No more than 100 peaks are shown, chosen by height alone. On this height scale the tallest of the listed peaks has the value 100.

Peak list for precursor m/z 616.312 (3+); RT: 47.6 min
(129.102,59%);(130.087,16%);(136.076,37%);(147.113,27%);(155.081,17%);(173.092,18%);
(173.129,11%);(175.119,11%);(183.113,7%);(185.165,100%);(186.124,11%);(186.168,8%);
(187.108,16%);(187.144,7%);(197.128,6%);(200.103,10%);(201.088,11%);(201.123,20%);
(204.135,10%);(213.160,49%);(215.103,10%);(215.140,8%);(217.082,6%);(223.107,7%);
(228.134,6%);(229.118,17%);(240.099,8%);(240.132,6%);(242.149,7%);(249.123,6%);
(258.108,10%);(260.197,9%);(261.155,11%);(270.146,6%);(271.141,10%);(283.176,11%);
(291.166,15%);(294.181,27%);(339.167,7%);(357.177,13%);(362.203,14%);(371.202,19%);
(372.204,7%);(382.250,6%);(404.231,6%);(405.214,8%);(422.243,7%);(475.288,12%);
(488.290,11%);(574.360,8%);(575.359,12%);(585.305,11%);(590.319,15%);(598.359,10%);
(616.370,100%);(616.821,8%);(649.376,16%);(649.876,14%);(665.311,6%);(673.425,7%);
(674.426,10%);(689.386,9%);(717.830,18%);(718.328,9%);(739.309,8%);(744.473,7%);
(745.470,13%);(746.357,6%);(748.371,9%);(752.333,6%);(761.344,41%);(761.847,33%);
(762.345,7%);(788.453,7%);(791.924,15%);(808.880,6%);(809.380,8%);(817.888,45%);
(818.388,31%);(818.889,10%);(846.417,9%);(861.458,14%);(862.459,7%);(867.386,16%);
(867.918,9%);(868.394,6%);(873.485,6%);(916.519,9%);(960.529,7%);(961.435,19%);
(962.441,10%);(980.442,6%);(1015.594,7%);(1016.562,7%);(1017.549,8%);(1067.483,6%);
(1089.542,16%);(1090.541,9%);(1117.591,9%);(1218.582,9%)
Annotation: 147.113 y1, 294.181 y2, 422.243 y3, 585.305 y4, 846.417 y6, 961.435 y7, 1089.542 y8, 1218.582 y9, 717.830 y11^2+, 761.344 y12^2+, 817.888 y13^2+, 213.160 b2, 129.102 y1-H2O, 130.087 y1-NH3, 404.231 y3-H2O, 405.214 y3-NH3, 665.311 y10-H2O^2+, 752.333 y12-H2O^2+, 808.880 y13-H2O^2+, 809.380 y13-NH3^2+, 185.165 a2, 136.076 imm(Y), 186.168 a2 isotope, 718.328 y11^2+ isotope, 761.847 y12^2+ isotope, 762.345 y12^2+ 2nd isotope, 818.388 y13^2+ isotope, 818.889 y13^2+ 2nd isotope, 962.441 y7 isotope, 1090.541 y8 isotope
Best match: IVISSEEKDNFYQFK
Certainty: 99%
Also possible: none in contention
Modified residues: none | Molecular formula: C85H127N19O27 | Intensity explained: 45% | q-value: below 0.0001 | Order not fixed by the main ion series: I1-V2, S5-E6, N10-F11
Likely also present: AAGAVIMEPIMK [z=2] - 200.103 b3, 271.141 b4, 488.290 y4, 748.371 y6, 861.458 y7, 960.529 y8

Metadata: organism=Maribacter sp. MAR_2009_72. The sample: strain: MAR_2009_72 (DSM 29384); material: cells; medium: HaHa_100V with 0.3 g/L casamino acids; treatment: galactose; dose: 2 g/L; time: harvest at OD600 0.25. enzyme=trypsin. Setup: Q Exactive HF, HCD.